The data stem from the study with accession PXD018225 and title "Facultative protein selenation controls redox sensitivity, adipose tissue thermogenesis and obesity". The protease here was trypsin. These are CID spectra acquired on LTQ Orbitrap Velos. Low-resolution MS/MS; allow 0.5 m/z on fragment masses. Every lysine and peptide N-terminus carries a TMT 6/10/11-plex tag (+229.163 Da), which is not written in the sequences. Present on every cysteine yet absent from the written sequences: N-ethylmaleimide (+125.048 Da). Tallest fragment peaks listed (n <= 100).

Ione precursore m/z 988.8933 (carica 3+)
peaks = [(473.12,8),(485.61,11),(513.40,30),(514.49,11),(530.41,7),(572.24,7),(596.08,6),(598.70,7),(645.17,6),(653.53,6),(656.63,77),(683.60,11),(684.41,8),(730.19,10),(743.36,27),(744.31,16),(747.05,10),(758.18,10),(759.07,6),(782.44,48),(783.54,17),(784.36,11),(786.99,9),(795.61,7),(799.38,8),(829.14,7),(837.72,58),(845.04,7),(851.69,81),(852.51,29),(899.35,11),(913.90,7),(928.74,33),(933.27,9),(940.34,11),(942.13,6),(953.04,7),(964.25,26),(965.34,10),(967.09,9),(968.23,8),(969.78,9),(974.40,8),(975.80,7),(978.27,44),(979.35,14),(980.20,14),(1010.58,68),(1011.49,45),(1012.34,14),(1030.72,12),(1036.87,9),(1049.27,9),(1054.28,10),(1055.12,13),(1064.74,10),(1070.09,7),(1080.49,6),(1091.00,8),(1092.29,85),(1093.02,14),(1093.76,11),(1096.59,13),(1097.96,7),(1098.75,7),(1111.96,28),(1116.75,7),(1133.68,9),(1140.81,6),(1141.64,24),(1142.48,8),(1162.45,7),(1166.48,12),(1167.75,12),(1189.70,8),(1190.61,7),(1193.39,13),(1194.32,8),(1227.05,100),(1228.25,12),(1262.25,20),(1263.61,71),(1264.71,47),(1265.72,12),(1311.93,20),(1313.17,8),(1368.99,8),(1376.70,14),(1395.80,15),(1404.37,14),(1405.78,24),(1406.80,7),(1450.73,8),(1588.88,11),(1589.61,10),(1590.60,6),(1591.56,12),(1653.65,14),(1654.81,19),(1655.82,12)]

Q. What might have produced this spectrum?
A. IGIPGDKGDFGWPGVPGLPGFPGIR [firm]

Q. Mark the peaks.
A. 513.40 -> b(3); 514.49 -> b(3) isotope; 572.24 -> y(5)-NH3; 656.63 -> b(9)++; 730.19 -> b(10)++; 743.36 -> y(7); 744.31 -> y(7) isotope; 782.44 -> b(6); 783.54 -> b(6) isotope; 851.69 -> b(12)++; 928.74 -> b(14)++; 978.27 -> b(15)++; 1010.58 -> y(10); 1011.49 -> y(10) isotope; 1055.12 -> b(17)++; 1092.29 -> y(19)++; 1111.96 -> b(18)++; 1227.05 -> y(22)++; 1262.25 -> b(21)++; 1263.61 -> y(13); 1264.71 -> y(13) isotope; 1311.93 -> y(24)++; 1395.80 -> b(24)++

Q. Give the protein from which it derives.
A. Collagen alpha-2(IV) chain (Col4a2, P08122), residues 1164 to 1188.

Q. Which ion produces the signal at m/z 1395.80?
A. For m/z 1395.80, the assignment is b(24)++: the first 24 residues (IGIPGDKGDFGWPGVPGLPGFPGI), charge 2+.